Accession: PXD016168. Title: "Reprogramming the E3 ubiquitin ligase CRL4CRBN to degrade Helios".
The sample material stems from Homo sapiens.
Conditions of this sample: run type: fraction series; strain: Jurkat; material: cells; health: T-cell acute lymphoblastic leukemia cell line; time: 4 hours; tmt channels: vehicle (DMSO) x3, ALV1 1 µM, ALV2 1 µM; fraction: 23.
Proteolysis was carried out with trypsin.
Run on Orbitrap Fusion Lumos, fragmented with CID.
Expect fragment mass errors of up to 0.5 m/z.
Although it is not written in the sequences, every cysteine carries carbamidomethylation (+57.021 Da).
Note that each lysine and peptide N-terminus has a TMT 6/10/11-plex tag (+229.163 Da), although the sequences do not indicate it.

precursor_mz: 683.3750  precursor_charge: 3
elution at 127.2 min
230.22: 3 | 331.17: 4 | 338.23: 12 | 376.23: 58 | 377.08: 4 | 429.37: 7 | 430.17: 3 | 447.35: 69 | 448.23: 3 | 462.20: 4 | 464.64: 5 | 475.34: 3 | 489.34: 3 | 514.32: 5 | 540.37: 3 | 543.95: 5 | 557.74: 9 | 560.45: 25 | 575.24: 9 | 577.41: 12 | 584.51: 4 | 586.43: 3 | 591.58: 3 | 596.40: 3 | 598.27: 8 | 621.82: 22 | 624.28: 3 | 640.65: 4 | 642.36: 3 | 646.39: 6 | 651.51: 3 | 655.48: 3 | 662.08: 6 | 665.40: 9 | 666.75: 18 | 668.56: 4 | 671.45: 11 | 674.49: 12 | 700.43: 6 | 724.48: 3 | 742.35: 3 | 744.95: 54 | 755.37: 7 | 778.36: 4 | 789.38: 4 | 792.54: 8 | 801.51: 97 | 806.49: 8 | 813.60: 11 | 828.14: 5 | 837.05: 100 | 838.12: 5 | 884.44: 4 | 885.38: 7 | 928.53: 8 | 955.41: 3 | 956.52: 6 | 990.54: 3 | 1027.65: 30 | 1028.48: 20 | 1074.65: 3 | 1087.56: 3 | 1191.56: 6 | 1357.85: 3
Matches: {"QDQVLDVSGADMLAK": "99%"}
Chemical formula: C82[13C]8H152N20[15N]2O29S
Matched intensity: 74%
Bond coverage: 12 of 14
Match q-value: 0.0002
Organism: Homo sapiens
Order not fixed by the main ion series: Q1-Q3
Peaks accounted for:
837.05,b14++
801.51,b13++
447.35,y2
376.23,y1
744.95,b12++
1027.65,b7
560.45,y3
621.82,b10++
1028.48,b7 13C
577.41,b9-H2O++
674.49,y4-NH3
813.60,b5
557.74,b8++
928.53,b6
806.49,y5
792.54,b13-H2O++
429.37,y2-H2O
700.43,b4
514.32,b7++
377.08,y1 13C
586.43,b9++
448.23,y2 13C
1357.85,b11
724.48,y12++